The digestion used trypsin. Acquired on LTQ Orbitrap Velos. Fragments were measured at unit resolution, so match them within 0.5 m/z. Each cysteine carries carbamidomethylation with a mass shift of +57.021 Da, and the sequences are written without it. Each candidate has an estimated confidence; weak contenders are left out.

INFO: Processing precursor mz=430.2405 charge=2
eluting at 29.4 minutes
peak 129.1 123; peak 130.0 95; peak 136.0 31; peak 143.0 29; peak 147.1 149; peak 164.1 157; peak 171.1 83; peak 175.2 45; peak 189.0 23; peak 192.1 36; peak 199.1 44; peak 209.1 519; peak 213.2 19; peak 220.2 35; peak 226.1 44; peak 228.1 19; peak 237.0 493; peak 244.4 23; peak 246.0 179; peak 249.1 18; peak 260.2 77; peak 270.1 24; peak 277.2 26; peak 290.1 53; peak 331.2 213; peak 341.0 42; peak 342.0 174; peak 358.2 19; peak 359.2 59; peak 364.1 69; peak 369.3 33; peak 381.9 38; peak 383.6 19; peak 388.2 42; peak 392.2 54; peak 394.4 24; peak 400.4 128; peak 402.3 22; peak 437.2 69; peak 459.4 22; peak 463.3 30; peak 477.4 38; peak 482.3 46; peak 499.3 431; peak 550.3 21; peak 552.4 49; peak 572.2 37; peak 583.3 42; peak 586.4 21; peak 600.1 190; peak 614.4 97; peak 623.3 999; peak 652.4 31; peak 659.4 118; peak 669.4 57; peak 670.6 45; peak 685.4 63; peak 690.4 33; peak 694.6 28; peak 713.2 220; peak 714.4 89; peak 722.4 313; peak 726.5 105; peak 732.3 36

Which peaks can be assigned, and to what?
147.1 → y1 +K
260.2 → y2 +L
623.3 → y5 +AEY
722.4 → y6 +V
237.0 → b2 +HV
437.2 → b4 +AE
600.1 → b5 +Y
713.2 → b6 +L
129.1 → y1-H2O
290.1 → b3-H2O
209.1 → a2
572.2 → a5
136.0 → Y immonium

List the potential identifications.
{"HVAEYLK": "secure, 99%"}

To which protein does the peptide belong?
60S ribosomal protein L5, putative (CGC20_0095, A0A3Q8IJC5), residues 209 to 215.